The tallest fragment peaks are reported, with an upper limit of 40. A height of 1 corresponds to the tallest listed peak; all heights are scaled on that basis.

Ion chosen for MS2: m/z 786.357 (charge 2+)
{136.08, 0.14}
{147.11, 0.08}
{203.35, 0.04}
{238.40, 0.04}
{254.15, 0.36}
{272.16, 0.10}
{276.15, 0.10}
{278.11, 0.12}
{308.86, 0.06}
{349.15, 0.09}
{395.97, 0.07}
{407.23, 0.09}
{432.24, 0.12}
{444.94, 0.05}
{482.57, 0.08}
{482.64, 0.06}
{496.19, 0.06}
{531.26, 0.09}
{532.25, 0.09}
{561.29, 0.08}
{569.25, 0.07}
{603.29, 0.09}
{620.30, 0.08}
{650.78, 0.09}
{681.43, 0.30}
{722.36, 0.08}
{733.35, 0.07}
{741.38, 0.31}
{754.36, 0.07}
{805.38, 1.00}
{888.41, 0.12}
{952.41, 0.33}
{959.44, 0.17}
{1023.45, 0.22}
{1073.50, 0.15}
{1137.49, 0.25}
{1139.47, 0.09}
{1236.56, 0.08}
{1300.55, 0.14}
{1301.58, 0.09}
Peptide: ASIYNAM[Oxidation]PM[Oxidation]EGVEK [high, 99%]
Modifications: oxidation on M7 and oxidation on M9; Calculated monoisotopic mass: 1570.7007 Da; Intensity explained: 74%; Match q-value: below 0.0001; Precursor neutral mass: 1570.699 Da
Identified fragments: 136.08 = imm Y; 147.11 = y1; 254.15 = b3-H2O; 272.16 = b3; 276.15 = y2; 278.11 = internal YN; 349.15 = internal YNA; 432.24 = y4; 496.19 = internal YNAM[Oxidation]; 531.26 = b5-H2O; 561.29 = y5; 569.25 = y10++; 620.30 = b6; 650.78 = y11++; 741.38 = y7-CH4SO; 754.36 = p-CH4SO++; 805.38 = y7; 888.41 = y8-CH4SO; 952.41 = y8; 959.44 = y9-CH4SO; 1023.45 = y9; 1137.49 = y10; 1236.56 = y11-CH4SO; 1300.55 = y11

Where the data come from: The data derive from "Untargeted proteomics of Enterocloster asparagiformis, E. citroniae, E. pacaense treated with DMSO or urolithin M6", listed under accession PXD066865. Conditions of this sample: material: cell lysate; treatment: vehicle (DMSO); time: 4 h. For digestion, trypsin was used. Analysis was carried out on Orbitrap Fusion.